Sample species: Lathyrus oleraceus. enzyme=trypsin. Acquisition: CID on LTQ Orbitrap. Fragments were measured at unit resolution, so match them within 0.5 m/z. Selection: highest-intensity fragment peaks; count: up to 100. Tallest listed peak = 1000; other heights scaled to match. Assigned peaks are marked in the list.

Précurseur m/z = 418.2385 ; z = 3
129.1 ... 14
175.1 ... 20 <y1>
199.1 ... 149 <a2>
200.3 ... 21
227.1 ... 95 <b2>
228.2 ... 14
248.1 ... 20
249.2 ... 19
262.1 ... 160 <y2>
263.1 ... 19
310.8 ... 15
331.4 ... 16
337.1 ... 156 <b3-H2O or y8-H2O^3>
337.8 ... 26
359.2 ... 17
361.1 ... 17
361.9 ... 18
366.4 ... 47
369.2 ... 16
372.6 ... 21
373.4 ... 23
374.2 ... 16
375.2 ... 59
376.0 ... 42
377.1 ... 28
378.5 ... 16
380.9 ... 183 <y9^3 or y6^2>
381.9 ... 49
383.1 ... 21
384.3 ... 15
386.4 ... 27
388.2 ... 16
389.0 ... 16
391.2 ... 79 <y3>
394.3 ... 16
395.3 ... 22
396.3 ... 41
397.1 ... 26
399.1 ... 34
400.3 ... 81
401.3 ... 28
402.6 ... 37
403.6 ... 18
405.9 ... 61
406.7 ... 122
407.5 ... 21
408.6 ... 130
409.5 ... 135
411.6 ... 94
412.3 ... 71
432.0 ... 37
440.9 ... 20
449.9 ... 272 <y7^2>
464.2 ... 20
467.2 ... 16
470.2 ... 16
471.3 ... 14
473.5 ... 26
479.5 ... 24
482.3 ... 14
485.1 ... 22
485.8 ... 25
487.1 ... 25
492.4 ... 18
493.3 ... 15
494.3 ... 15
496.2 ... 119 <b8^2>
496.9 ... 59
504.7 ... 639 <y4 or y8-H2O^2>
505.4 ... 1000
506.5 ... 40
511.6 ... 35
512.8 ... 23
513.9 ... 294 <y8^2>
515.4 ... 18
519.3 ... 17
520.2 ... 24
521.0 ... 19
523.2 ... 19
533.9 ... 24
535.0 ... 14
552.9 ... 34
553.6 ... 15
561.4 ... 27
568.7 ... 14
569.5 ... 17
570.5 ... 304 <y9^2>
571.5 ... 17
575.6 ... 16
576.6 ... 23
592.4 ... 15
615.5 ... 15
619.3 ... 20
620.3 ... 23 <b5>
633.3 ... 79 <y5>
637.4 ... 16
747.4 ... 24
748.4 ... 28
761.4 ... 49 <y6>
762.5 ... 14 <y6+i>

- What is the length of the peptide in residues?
  Number of residues: 10.

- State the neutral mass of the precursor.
  1251.694 Da. Working: subtract the proton mass 1.00728 from the m/z, then multiply by 3.

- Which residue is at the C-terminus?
  That is arginine (R).

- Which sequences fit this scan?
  {"LLQHKELESR": 0.99}

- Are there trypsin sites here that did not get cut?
  After K5; 1 in total.

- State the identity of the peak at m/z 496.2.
  Ion b8^2 is the peak at m/z 496.2: the first 8 residues (LLQHKELE), charge 2+.

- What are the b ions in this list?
  b2, b5 and b8.